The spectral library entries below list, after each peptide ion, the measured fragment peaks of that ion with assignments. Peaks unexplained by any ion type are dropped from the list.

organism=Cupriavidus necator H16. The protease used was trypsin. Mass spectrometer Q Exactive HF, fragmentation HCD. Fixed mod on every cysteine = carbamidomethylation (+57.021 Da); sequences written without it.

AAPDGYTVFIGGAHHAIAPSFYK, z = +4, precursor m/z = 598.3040
185.09 65 internal-PS
213.09 136 internal-PD
270.11 145 internal-PDG
284.12 165 internal-APD
310.18 145 y2
323.15 76 internal-GGAH
433.17 117 internal-PDGY
534.22 147 internal-PDGYT
585.81 72 y10++
633.29 208 internal-PDGYTV
641.33 273 y5
649.84 96 y12++
678.35 999 y13++
712.37 181 y6
734.89 437 y14++
808.42 372 y15++
825.45 94 y7
857.96 79 y16++
896.49 195 y8
908.48 81 y17++
1033.55 183 y9
Confidence: 99%